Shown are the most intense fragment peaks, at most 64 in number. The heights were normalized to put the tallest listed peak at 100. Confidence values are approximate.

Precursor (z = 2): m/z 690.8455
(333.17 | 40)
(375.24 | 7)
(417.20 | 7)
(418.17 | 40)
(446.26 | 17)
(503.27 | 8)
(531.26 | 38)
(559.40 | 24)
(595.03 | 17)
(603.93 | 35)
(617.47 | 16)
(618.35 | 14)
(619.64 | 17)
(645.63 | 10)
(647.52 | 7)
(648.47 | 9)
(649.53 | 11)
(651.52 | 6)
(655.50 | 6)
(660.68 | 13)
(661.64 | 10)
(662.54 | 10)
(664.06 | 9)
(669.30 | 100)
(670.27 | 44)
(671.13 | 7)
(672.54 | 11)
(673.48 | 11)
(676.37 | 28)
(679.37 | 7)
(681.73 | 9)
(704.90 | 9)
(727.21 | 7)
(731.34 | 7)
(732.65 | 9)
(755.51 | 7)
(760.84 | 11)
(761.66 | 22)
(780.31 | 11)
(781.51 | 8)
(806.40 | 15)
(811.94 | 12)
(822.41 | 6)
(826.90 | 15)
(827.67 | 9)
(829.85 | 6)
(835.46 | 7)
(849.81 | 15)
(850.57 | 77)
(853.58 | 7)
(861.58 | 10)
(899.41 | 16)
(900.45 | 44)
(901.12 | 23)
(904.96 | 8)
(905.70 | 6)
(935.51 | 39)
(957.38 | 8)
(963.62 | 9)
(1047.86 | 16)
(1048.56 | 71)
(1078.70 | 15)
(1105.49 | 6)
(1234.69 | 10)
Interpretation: [Carbamyl]-MQDLYQLIGEK (prob. 90%)
Theoretical neutral mass: 1379.6755 Da | Intensity explained: 43% | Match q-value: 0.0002 | Residues whose order the peaks leave open: Y5-Q6
Interpreted peaks:
- 333.17: y3
- 418.17: b3
- 446.26: y4
- 503.27: a4
- 531.26: b4
- 559.40: y5
- 595.03: y10-H2O++
- 603.93: y10++
- 676.37: b5-H2O
- 681.73: p-H2O++
- 822.41: b6
- 850.57: y7
- 935.51: b7
- 963.62: y8
- 1048.56: b8
- 1078.70: y9
- 1105.49: b9
- 1234.69: b10

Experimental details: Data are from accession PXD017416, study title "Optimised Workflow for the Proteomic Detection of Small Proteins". Derived from Bacillus subtilis subsp. subtilis str. 168. Recorded for this sample: strain: 168 trp+; material: cells; extract: Lys-C digest; method: LTQ Orbitrap Elite, CID. Fragmentation method: CID. Low-resolution MS/MS; allow 0.5 m/z on fragment masses.